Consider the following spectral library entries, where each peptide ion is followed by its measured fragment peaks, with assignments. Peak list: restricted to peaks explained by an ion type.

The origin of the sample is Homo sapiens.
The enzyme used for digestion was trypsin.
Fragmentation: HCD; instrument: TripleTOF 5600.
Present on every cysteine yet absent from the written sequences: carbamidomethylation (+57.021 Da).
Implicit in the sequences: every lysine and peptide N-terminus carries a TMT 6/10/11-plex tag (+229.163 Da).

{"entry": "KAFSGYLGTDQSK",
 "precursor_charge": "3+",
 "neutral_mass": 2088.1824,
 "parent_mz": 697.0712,
 "ions": [[120.08, 49, "imm. F"], [136.08, 159, "imm. Y"], [230.17, 1000, "intact tag"], [294.22, 49, "b1²⁺"], [329.74, 66, "b2²⁺"], [376.28, 177, "y1"], [403.27, 91, "b3²⁺"], [446.79, 108, "b4²⁺"], [463.31, 183, "y2"], [475.30, 252, "b5²⁺"], [556.83, 118, "b6²⁺"], [574.35, 83, "y3-NH3"], [587.43, 100, "b1"], [591.37, 146, "y3"], [658.46, 51, "b2"], [706.40, 74, "y4"], [864.47, 87, "y6"], [949.60, 96, "b5"]]}
ID confidence: 0.99

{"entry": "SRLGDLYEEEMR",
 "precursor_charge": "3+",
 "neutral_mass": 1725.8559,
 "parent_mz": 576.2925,
 "ions": [[136.08, 534, "imm. Y"], [158.09, 201, "y1-NH3"], [175.12, 551, "y1"], [230.17, 1000, "intact tag"], [237.16, 127, "b2²⁺"], [289.13, 143, "y2-NH3"], [306.16, 647, "y2"], [379.72, 938, "b5²⁺"], [435.20, 140, "y3"], [436.26, 112, "b6²⁺"], [456.28, 230, "b2-NH3"], [517.80, 180, "b7²⁺"], [564.25, 259, "y4"], [582.32, 370, "b8²⁺"], [626.38, 132, "b4-NH3"], [646.84, 277, "b9²⁺"], [693.29, 328, "y5"], [711.36, 215, "b10²⁺"], [741.41, 649, "b5-NH3"], [758.44, 136, "b5"], [854.49, 128, "b6-NH3"], [856.35, 258, "y6"], [969.44, 312, "y7"], [1141.49, 111, "y9"]]}
ID confidence: 0.99

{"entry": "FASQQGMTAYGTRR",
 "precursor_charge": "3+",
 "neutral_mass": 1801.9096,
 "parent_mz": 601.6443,
 "ions": [[120.08, 136, "imm. F"], [136.08, 134, "imm. Y"], [158.09, 95, "y1-NH3"], [175.12, 573, "y1"], [230.17, 1000, "intact tag"], [349.25, 84, "a1"], [377.24, 203, "b1"], [448.28, 350, "b2"], [472.27, 136, "y4-NH3"], [517.30, 170, "b3-H2O"], [535.31, 398, "b3"], [645.35, 118, "b4-H2O"], [663.37, 326, "b4"], [706.37, 152, "y6-NH3"], [791.43, 150, "b5"], [807.41, 169, "y7-NH3"], [824.43, 117, "y7"], [848.45, 262, "b6"], [995.47, 142, "y9-NH3"]]}
ID confidence: 0.99